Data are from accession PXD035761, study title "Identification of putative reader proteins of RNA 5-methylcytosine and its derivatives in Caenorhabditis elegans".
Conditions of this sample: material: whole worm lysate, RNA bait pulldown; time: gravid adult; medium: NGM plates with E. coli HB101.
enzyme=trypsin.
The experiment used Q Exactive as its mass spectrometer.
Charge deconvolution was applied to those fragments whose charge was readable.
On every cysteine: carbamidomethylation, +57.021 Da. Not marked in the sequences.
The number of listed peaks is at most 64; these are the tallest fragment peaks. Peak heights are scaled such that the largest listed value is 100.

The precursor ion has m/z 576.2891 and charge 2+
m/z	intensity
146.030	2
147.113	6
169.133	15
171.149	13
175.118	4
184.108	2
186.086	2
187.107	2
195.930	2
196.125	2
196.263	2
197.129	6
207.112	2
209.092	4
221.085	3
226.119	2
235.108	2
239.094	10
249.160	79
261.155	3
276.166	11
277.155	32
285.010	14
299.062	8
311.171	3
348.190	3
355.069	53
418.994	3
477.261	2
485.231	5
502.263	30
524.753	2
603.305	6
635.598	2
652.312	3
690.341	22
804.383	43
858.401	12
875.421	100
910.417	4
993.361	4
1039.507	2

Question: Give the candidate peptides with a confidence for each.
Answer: LYANSTPETR
Confidence in the match: secure, 99%

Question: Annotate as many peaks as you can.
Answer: 875.421 [y8] | 249.160 [a2] | 804.383 [y7] | 277.155 [b2] | 502.263 [y4] | 690.341 [y6] | 858.401 [b8-H2O] | 276.166 [y2] | 603.305 [y5] | 485.231 [y4-NH3] | 175.118 [y1] | 348.190 [b3] | 235.108 [int. YA] | 207.112 [int. YA-CO] | 186.086 [int. AN]

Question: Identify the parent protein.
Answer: Malonyl-CoA decarboxylase, mitochondrial (mlcd-1, Q20048), residues 43 to 52.

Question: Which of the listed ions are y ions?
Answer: y1, y2, y4, y5, y6, y7 and y8.

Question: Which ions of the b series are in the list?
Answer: b2 and b3.

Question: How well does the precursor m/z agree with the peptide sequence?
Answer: The deviation from the calculated m/z of 576.2882 is +1.6 ppm.